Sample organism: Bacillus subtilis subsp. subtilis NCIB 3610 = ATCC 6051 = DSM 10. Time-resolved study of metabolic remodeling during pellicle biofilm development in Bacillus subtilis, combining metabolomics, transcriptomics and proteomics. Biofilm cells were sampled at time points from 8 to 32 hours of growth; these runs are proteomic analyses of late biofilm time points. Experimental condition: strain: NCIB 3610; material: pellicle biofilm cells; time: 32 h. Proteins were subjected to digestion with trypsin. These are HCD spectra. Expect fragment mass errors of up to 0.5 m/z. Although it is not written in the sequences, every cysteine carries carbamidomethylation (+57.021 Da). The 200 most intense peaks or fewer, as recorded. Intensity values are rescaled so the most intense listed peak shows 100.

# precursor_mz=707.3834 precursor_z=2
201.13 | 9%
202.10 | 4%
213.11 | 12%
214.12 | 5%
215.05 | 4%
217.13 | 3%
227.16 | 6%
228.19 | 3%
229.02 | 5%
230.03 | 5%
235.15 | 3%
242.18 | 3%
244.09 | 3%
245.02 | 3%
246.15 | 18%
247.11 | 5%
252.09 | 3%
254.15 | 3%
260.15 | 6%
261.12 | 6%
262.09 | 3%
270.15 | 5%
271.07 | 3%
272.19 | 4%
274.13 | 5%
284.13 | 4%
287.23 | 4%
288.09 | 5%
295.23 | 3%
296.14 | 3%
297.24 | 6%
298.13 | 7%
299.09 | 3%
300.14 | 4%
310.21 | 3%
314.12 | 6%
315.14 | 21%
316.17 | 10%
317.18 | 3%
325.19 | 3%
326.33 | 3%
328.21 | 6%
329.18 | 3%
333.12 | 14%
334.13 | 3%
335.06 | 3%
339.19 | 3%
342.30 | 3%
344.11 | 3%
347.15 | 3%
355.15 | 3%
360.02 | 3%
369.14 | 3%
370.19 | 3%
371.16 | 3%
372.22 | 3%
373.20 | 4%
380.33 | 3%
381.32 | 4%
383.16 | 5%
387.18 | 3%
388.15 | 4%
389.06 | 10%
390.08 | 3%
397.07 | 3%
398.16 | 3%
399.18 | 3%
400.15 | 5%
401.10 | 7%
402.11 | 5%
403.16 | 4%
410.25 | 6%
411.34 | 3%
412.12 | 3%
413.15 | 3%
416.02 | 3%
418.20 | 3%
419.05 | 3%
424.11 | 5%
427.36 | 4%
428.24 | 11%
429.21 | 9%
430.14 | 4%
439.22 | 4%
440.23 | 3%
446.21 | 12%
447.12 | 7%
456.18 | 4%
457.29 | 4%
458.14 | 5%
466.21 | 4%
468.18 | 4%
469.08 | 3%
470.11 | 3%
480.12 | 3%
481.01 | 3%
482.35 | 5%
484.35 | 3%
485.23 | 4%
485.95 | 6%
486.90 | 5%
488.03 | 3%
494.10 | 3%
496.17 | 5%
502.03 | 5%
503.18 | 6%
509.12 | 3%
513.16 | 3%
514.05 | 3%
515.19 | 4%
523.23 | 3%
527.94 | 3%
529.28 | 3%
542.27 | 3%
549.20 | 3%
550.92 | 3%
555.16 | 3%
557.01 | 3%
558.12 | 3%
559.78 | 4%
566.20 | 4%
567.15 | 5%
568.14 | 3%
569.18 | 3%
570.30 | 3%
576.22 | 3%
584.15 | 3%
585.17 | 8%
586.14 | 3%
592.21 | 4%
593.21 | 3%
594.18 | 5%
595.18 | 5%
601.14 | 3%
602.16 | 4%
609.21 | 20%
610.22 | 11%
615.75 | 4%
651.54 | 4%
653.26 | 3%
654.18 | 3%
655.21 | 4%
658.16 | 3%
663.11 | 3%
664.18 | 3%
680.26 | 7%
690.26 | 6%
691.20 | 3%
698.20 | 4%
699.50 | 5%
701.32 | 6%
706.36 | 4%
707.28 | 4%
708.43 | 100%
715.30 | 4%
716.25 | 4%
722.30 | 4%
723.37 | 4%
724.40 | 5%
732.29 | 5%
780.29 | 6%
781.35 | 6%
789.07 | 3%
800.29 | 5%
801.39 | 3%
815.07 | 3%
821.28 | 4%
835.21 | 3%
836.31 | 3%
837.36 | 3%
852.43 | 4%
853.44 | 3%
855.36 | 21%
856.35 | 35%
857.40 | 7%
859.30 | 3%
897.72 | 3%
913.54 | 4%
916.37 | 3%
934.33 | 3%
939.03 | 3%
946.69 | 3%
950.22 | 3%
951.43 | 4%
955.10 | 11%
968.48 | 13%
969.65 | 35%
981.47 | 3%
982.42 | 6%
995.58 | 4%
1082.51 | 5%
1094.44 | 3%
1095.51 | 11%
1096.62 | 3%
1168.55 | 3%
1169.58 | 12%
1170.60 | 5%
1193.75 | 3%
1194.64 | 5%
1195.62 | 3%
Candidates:
  MNSLLFVYGTLR, probability 99%
PTMs: none; Theoretical neutral mass: 1412.7486 Da; Mass error: +2.6 ppm; Intensity explained: 13%; Backbone bonds with an ion: 6 of 11; From protein: Putative gamma-glutamylcyclotransferase YkqA (ykqA, P39759); Taxon: Bacillus subtilis; Neutral mass: 1412.752 Da
Annotation: y2 +LR = 288.09; y5 +YGT = 609.21; y7 +FV = 855.36; y8 +L = 968.48; y10 +SL = 1168.55; b2 +MN = 246.15; b3 +S = 333.12; b2-NH3 = 229.02; b3-H2O = 315.14; b5-NH3 = 542.27; a4 = 418.20; b4 or y4 = 446.21